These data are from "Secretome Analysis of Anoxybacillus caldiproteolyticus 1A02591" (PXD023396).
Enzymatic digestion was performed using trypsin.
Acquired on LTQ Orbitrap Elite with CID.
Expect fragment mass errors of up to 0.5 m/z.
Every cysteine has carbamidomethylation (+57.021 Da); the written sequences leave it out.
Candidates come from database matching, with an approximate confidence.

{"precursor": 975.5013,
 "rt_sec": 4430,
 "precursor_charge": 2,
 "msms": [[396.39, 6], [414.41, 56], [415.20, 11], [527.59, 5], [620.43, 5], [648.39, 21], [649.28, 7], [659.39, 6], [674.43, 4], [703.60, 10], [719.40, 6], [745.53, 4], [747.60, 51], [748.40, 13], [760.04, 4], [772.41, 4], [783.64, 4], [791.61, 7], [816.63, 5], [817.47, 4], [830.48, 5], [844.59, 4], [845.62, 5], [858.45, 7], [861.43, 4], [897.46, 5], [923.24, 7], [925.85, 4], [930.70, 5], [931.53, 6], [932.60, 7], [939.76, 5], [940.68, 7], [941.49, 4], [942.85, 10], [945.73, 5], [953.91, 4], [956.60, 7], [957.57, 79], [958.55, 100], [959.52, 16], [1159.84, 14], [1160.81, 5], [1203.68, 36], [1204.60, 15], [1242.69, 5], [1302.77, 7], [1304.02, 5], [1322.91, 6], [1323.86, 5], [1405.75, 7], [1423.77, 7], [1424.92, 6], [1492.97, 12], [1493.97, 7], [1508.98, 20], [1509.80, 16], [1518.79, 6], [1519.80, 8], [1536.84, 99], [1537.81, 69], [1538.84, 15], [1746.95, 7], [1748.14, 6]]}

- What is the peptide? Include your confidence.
  SFRQEVPEGEYTIPIGK
Certainty: firm, 99%

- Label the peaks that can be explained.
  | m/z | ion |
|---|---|
| 1536.84 | b13 |
| 1537.81 | b13 13C |
| 414.41 | y4 |
| 747.60 | b6 |
| 1203.68 | y11 |
| 648.39 | b5 |
| 1204.60 | y11 13C |
| 1159.84 | b10 |
| 703.60 | b12-H2O^2+ |
| 1519.80 | b13-NH3 |
| 649.28 | b5 13C |
| 1423.77 | b12 |
| 956.60 | b8-NH3 |
| 1302.77 | y12 |
| 1746.95 | b15 |
| 791.61 | y7 |
| 1405.75 | b12-H2O |
| 1748.14 | b15 13C |
| 396.39 | y4-H2O |
| 719.40 | a6 |
| 1518.79 | b13-H2O |
| 1424.92 | b12 13C |
| 1160.81 | b10 13C |
| 816.63 | a7 |
| 620.43 | a5 |
| 527.59 | y5 |
| 844.59 | b7 |

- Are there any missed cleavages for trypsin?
  The sequence shows 1: after R3.

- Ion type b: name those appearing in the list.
  b5, b6, b7, b10, b12, b13 and b15.